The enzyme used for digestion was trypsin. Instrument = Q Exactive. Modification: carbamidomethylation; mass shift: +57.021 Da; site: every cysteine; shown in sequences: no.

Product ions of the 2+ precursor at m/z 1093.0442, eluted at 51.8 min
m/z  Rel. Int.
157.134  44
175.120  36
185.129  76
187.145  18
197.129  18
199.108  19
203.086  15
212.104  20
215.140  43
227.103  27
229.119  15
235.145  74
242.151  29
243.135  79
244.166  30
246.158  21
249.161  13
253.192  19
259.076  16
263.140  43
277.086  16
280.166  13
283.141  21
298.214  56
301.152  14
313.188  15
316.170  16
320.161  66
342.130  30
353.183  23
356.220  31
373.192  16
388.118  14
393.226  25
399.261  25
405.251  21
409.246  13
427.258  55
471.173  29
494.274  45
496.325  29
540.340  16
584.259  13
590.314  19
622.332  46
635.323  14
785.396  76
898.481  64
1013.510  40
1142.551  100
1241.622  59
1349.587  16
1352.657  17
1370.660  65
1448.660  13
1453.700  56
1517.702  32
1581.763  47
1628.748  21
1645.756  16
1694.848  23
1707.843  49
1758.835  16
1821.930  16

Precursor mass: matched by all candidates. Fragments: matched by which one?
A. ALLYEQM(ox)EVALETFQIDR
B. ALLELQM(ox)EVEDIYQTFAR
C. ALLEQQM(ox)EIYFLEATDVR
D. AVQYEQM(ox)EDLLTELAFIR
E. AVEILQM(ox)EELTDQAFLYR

Candidate B: ALLELQM(ox)EVEDIYQTFAR. The b and y ion matches total 4 for A, 18 for B, 5 for C, 1 for D and 2 for E.

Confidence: 0.99
Assigned peaks: 175.120 -> y(1), 246.158 -> y(2), 393.226 -> y(3), 494.274 -> y(4), 622.332 -> y(5), 785.396 -> y(6), 898.481 -> y(7), 1013.510 -> y(8), 1142.551 -> y(9), 1241.622 -> y(10), 1370.660 -> y(11), 1517.702 -> y(12), 1645.756 -> y(13), 1758.835 -> y(14), 185.129 -> b(2), 298.214 -> b(3), 427.258 -> b(4), 540.340 -> b(5), 1352.657 -> y(11)-H2O, 1453.700 -> y(12)-CH4SO, 1581.763 -> y(13)-CH4SO, 1694.848 -> y(14)-CH4SO, 409.246 -> b(4)-H2O, 157.134 -> a(2), 399.261 -> a(4), 215.140 -> internal LE-CO, 229.119 -> internal EV, 242.151 -> internal LQ, 243.135 -> internal LE, 259.076 -> internal M(ox)E-H2O, 277.086 -> internal M(ox)E, 320.161 -> internal TFA, 356.220 -> internal LLE